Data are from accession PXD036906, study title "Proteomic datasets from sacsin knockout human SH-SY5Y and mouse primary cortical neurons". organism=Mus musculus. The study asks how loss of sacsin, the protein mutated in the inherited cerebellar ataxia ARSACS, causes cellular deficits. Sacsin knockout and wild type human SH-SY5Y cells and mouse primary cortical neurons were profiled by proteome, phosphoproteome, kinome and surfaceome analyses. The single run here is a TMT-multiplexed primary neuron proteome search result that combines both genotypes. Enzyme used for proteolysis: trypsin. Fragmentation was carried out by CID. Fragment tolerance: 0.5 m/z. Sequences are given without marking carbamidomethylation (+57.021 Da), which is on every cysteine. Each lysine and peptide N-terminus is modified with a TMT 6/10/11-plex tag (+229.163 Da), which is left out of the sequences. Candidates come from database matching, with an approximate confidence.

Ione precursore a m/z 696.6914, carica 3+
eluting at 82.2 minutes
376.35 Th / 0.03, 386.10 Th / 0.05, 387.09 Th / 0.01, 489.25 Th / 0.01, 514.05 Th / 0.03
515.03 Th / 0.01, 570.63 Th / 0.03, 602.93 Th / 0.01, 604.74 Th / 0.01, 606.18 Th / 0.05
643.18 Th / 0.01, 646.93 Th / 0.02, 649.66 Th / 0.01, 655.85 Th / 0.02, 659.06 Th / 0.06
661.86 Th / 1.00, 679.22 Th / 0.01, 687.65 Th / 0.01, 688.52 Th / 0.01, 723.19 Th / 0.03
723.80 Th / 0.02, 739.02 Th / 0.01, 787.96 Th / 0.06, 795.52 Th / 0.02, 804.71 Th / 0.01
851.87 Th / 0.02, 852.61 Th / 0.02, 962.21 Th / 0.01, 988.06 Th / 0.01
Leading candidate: ASSEMGAVLEQLEQPNR [90%]
PTMs: only the fixed ones
Bond coverage: 3 of 16
From protein: Protocadherin 17 (Pcdh17, Q5HZI5)
Position in protein: 1108-1124
Observed mass: 2087.052 Da
Order taken from the database: A1-L12, P15-R17
Annotated peaks: b(13)^2 787.96 | y(3) 386.10 | b(12)^2 723.19 | y(4) 514.05 | y(3) isotope 387.09 | y(4) isotope 515.03